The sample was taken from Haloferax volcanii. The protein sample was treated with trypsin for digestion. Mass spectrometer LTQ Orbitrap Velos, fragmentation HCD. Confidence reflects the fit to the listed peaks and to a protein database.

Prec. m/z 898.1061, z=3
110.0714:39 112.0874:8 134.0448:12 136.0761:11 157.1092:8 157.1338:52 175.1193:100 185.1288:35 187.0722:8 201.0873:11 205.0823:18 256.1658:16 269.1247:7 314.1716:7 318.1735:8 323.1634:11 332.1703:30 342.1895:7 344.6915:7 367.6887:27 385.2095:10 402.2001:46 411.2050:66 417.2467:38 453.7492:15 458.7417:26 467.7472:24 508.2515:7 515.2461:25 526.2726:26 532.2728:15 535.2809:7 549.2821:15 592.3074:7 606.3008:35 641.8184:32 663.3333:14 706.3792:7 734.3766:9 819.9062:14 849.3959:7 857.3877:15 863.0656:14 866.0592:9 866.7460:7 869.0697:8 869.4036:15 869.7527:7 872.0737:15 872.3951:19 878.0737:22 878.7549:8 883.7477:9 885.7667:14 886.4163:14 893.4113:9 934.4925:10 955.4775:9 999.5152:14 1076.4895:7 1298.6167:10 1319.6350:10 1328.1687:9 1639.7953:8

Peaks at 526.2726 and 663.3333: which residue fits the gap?
Between the peaks lies a gap of 137.0607, matching histidine (H), for which the residue mass is 137.0589.

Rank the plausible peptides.
* RANPSHASLYNALQDVLHSVQGEAD	0.99

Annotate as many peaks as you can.
ion	m/z
imm(H)	110.07
imm(R-NH3)	112.09
y1	134.04
imm(Y)	136.08
int(AL-CO)	157.13
int(AL)	185.13
y2-H2O	187.07
int(EA)	201.09
y2	205.08
b6-H2O++	323.16
b6++	332.17
b3	342.19
b7++	367.69
b8-H2O++	402.20
b8++	411.21
b9-H2O++	458.74
b9++	467.75
b5	526.27
b10++	549.28
b11++	606.30
b12++	641.82
b6	663.33
a7	706.38
b7	734.38
b15++	819.91
b9	934.49